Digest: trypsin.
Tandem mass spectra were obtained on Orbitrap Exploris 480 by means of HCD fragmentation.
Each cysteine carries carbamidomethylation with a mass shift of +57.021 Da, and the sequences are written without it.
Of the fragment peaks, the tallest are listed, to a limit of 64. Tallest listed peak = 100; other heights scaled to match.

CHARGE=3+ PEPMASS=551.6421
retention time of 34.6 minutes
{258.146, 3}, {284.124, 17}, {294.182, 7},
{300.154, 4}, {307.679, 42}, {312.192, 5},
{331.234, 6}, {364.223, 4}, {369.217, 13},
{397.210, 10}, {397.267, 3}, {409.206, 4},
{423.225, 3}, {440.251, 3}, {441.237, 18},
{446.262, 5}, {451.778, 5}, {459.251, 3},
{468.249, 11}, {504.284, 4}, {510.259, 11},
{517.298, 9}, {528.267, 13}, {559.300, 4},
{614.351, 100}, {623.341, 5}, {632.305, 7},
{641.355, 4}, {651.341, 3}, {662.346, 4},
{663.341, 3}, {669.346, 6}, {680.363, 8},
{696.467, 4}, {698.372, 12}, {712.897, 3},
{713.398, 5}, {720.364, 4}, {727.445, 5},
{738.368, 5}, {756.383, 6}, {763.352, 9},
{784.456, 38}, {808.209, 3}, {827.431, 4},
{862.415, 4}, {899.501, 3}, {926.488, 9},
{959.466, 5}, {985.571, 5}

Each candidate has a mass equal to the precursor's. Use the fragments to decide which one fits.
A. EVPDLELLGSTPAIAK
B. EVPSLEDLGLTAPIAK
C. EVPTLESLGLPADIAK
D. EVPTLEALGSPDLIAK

(C)

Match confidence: almost certain, 99%
Annotated peaks:
614.351: y6
307.679: y6²⁺
784.456: y8
441.237: internal PTLE
284.124: internal PAD
528.267: internal PTLES
468.249: internal PADIA
397.210: internal LPAD
517.298: y5
926.488: b9
294.182: internal PTL-H2O
669.346: b6
331.234: y3
756.383: b7
738.368: b7-H2O
312.192: internal PTL
446.262: y4
641.355: a6
409.206: b4-H2O
300.154: internal ADI
364.223: y7²⁺
651.341: b6-H2O
258.146: internal SLG